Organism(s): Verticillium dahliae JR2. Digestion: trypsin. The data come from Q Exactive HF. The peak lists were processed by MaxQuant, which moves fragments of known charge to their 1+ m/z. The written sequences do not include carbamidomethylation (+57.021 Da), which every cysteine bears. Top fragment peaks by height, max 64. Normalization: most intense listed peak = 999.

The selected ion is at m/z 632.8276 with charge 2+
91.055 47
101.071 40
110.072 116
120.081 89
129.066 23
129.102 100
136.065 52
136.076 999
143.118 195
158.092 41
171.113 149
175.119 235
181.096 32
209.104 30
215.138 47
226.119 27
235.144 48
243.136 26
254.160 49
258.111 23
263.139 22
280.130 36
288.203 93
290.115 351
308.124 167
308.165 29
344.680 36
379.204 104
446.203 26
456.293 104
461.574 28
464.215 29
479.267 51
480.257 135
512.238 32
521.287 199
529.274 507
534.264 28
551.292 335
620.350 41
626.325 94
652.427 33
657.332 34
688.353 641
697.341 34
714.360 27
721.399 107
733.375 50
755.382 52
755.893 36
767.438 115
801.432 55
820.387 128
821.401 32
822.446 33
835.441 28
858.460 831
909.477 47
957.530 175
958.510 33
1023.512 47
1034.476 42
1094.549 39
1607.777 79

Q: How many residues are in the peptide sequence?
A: 12 residues.

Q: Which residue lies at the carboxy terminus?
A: The residue is arginine (R).

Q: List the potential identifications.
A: GSYVGIHATGFR
Certainty: 0.99

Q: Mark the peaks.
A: 110.072 is immonium H | 120.081 is immonium F | 136.076 is immonium Y | 143.118 is internal GI-CO | 158.092 is y1-NH3 | 171.113 is internal GI | 175.119 is y1 | 209.104 is internal HA | 235.144 is internal YV-CO | 263.139 is internal YV | 280.130 is a3 | 290.115 is b3-H2O | 308.124 is b3 | 344.680 is y6 2+ | 379.204 is y3 | 446.203 is b5-H2O | 464.215 is b5 | 479.267 is y9 2+ | 480.257 is y4 | 534.264 is y5-NH3 | 551.292 is y5 | 688.353 is y6 | 714.360 is b7 | 801.432 is y7 | 858.460 is y8 | 957.530 is y9

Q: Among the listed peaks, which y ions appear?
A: y1, y3, y4, y5, y6, y7, y8 and y9.

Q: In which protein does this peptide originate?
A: RNA helicase (VDGE_30105, A0A444S4K6), residues 46 to 57; the same sequence is also encoded elsewhere (other genes: 1).